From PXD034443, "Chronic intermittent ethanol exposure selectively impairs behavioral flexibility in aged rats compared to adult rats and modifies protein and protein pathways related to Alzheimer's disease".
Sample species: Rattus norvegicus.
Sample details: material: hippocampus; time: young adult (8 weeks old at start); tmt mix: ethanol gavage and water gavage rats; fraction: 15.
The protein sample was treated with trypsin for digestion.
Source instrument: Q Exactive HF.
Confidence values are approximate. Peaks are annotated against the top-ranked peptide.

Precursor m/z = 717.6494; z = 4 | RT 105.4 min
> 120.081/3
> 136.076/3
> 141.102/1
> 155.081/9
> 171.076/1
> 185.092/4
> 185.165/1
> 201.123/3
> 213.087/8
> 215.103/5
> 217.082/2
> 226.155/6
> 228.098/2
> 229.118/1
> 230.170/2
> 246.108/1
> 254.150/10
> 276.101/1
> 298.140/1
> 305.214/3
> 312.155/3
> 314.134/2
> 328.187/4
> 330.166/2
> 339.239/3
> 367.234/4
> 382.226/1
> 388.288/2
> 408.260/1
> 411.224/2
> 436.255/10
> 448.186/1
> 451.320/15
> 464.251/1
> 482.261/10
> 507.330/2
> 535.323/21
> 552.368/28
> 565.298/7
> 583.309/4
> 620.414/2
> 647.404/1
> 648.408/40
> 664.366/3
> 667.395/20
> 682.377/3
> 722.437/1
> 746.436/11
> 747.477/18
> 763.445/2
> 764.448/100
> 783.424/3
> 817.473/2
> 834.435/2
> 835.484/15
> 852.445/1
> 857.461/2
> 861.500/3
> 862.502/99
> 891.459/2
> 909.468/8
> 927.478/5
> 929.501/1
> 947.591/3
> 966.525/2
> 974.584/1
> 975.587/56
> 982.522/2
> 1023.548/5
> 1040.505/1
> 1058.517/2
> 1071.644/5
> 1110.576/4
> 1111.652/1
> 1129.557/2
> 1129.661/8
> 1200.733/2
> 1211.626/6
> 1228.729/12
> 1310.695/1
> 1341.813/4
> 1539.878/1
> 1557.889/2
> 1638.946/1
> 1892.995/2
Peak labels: y1 +K[+304.2071] 451.320, y2 +T 552.368, y3 +D 667.395, y4 +P 764.448, y5 +A 835.484, y6 +M 966.525, y7 +G 1023.548, y8 +S 1110.576, y9 +T 1211.626, y10 +V 1310.695, y16 1892.995, b1 +[+304.2071]-M 436.255, b2 +V 535.323, b3 +L 648.408, b4 +V 747.477, b5 +D 862.502, b6 +L 975.587, b8 +PG 1129.661, b9 +V 1228.729, b10 +I 1341.813, b12 +N[+0.9840]T 1557.889, y4-H2O 746.436, y5-H2O 817.473, b8-H2O 1111.652, b12-H2O 1539.878, b13-H2O 1638.946, a1 408.260, a2 507.330, a3 620.414, a6 947.591, a9 1200.733, int PG 155.081, int PD-CO 185.092, int TV 201.123, int PD 213.087, int VD 215.103, int N[+0.9840]T 217.082, int TSG-H2O 228.098, int DL 229.118, int TSG 246.108, int PGV 254.150, int SGM 276.101, int IN[+0.9840]T-H2O 312.155, int PDT 314.134, int LVD 328.187, int IN[+0.9840]T 330.166, int LPGV 367.234, int PGVIN[+0.9840] 482.261, int PGVIN[+0.9840]T 583.309, cleaved tag 305.214
Rank 1: [+304.2071]-MVLVDLPGVIN[+0.9840]TVTSGMAPDTK[+304.2071] (95%)
PTMs: a TMTpro tag on the N-terminus, deamidation on N11 and a TMTpro tag on K22
Molecular formula: C114[13C]14H217N25[15N]4O39S2
Calculated monoisotopic mass: 2866.5681 Da
Precursor error: +0.1 ppm
Protein: Dynamin-like GTPase OPA1, mitochondrial (Opa1, Q2TA68)
Observed mass: 2866.568 Da
Order not fixed by the main ion series: P7-G8, N11-T12